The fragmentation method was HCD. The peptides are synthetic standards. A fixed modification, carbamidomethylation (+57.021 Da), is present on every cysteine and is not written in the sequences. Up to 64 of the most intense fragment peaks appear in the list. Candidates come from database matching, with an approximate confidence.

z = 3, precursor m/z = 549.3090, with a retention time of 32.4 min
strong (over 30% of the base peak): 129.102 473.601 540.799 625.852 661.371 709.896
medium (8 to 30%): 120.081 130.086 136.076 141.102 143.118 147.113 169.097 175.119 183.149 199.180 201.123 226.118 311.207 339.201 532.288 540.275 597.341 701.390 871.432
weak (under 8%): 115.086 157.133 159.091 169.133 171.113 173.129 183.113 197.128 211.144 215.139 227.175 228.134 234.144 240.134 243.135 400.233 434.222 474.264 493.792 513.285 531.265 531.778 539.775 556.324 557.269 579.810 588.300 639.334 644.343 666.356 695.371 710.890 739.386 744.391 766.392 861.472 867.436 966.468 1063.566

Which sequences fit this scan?
GGLPAGLPVQAERPQR, firm

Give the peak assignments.
int(PA-CO) 141.102
int(GL-CO) 143.118
int(PA) 169.097
int(PV-CO) 169.133
int(GL) 171.113
y1 175.119
int(LP-CO) 183.149
int(PV) 197.128
int(LP) 211.144
int(PQ) 226.118
b3 228.134
int(GLPA) 339.201
y3 400.233
y7-NH3 2+ 434.222
y13 3+ 473.601
y9-NH3 2+ 532.288
y9 2+ 540.799
y10 2+ 597.341
y11 2+ 625.852
y12 2+ 661.371
y13-NH3 2+ 701.390
y13 2+ 709.896
y6-NH3 739.386
y7-NH3 867.436
y9-NH3 1063.566